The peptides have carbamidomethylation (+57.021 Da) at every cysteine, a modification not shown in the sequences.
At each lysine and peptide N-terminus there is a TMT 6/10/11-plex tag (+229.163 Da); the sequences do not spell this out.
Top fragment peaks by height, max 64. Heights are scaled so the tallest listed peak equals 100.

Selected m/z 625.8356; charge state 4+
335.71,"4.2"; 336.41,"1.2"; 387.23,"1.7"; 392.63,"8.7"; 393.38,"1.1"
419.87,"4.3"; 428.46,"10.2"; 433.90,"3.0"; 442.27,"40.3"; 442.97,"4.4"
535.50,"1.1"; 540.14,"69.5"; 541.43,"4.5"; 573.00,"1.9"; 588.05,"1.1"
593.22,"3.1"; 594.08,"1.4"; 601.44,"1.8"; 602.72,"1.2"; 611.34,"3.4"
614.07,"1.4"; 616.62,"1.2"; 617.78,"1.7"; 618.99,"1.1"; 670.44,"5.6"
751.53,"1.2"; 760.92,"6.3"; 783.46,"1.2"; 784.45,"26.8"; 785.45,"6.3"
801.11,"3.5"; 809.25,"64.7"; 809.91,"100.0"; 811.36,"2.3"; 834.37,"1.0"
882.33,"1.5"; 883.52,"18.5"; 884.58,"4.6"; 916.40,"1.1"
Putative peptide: TPLENVPGNLS(ph)PIKDPDR (prob. 99%)
Formula: C101[13C]8H181N26[15N]2O36P; Calculated monoisotopic mass: 2499.3140 Da; Share of listed intensity explained: 72%; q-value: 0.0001; Protein match: Neurobeachin (Nbea, Q9EPN1); Position in protein: 1509-1526; Species: Mus musculus; Measured neutral mass: 2499.313 Da; Order taken from the database: T1-P2, P7-R18
Labelled peaks: 809.91 is y12²⁺ | 540.14 is y12³⁺ | 442.27 is b6²⁺ | 784.45 is b5 | 883.52 is b6 | 428.46 is b2 | 392.63 is b5²⁺ | 785.45 is b5 iso1 | 670.44 is b4 | 884.58 is b6 iso1 | 541.43 is b3 | 335.71 is b4²⁺ | 611.34 is y14³⁺

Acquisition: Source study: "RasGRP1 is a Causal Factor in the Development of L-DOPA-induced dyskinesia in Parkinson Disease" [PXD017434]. The sample was prepared from Mus musculus. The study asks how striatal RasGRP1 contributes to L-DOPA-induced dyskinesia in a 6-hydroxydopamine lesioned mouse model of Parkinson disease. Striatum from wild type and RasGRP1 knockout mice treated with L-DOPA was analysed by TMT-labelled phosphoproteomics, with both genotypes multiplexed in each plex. Striatum lysed in RIPA, acetone precipitated, reduced/alkylated, trypsin digested, TMT labelled and pooled; phosphopeptides enriched with Fe-NTA; nanoLC on PepMap C18 (240 min gradient), Orbitrap Fusion SPS-MS3. Experimental condition: material: striatum; treatment: L-DOPA; extract: phosphopeptide enrichment (Fe-NTA). Digestion enzyme: trypsin. Mass spectrometer: Orbitrap Fusion. Fragmentation method: CID. Expect fragment mass errors of up to 0.5 m/z.